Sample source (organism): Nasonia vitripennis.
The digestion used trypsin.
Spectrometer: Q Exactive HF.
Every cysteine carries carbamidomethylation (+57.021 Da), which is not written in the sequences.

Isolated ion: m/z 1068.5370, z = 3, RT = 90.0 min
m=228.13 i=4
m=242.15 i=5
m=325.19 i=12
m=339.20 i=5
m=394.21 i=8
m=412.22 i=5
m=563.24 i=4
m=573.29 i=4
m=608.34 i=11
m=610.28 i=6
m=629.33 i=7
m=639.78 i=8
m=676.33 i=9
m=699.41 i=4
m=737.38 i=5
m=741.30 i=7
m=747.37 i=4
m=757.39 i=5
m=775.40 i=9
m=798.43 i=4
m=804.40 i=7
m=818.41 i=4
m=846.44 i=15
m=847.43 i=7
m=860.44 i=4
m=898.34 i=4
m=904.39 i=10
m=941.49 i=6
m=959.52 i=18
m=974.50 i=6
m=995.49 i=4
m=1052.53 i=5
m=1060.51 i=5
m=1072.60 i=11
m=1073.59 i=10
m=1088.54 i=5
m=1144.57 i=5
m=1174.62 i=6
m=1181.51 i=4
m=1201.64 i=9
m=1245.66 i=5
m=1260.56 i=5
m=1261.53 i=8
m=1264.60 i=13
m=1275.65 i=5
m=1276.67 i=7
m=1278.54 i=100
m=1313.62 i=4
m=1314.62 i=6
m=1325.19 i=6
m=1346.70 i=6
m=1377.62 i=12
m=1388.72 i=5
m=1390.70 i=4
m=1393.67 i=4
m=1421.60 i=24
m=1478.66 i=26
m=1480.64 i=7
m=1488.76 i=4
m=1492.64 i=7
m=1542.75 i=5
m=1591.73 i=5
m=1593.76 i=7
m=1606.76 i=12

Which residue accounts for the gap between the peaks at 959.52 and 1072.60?
Gap: 113.08 | Match: leucine or isoleucine (L/I) | Residue mass: 113.08

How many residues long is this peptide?
It contains 28 residues.

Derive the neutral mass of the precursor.
Taking the proton mass 1.00728 off the m/z and then multiplying by 3 gives 3202.589 Da.

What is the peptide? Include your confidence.
FASEQIVALIEPINSITVPNYYMNDFSK
Confidence in the match: 99%

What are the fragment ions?
m/z 228.13: IN internal
m/z 242.15: QI internal
m/z 325.19: PIN internal
m/z 412.22: PINS internal
m/z 563.24: b5
m/z 610.28: y5
m/z 639.78: y10 2+
m/z 676.33: b6
m/z 757.39: b7-H2O
m/z 775.40: b7
m/z 846.44: b8
m/z 904.39: y7
m/z 959.52: b9
m/z 1072.60: b10
m/z 1201.64: b11
m/z 1261.53: y10-NH3
m/z 1278.54: y10
m/z 1377.62: y11
m/z 1478.66: y12
m/z 1591.73: y13

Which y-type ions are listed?
y5, y7, y10, y11, y12 and y13.